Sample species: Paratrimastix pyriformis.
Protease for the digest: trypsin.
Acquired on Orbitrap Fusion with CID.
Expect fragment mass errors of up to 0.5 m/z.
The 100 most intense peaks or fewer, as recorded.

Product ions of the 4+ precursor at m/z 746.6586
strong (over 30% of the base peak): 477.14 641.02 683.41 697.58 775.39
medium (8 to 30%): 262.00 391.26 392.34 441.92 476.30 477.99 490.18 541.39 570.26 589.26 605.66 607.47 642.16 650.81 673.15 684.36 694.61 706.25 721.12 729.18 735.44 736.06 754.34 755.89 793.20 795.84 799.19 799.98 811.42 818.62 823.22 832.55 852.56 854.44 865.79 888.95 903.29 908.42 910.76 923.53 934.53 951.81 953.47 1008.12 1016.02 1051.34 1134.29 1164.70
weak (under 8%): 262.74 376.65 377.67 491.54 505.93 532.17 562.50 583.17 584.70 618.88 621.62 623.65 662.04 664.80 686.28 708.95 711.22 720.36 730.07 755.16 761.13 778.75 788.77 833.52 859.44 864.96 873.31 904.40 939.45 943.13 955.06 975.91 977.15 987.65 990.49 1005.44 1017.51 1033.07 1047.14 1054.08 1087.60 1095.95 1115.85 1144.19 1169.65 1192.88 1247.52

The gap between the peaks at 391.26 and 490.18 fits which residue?
That is a gap of 98.92, so it matches valine (V) (residue mass 99.07).

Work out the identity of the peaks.
y2 +SR = 262.00; y3 +E = 391.26; y4 +V = 490.18; y5 +V = 589.26; y7 +GE = 775.39; y8 +Q = 903.29; y14²⁺ = 795.84; y15²⁺ +L = 852.56; y17²⁺ +QA = 951.81; y18²⁺ +A = 987.65; y19²⁺ +G = 1016.02; y20²⁺ +A = 1051.34; b3 +[+229.1629]-LNL = 570.26; b4 +I = 683.41; b7 +AQA = 953.47; b11²⁺ = 641.02; b12²⁺ +L = 697.58; b14²⁺ +IE = 818.62; b16²⁺ +AI = 910.76; b17²⁺ +C[+57.0215] = 990.49; b5 or b13²⁺ = 754.34; b15²⁺ or a6 = 854.44; b4 iso1 = 684.36; y8 iso1 = 904.40

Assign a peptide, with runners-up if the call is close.
* [+229.1629]-LNLIAQAGAQALIEAIC[+57.0215]TQGEVVESR [99%]

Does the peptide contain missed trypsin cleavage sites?
Zero.

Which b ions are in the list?
b3, b4, b7, b11, b12, b14, b16 and b17.

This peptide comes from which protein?
Ubiquitinconjugating enzyme subfamily protein (PAPYR_6789, A0ABQ8UK41), residues 1234 to 1259.

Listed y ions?
y2, y3, y4, y5, y7, y8, y14, y15, y17, y18, y19 and y20.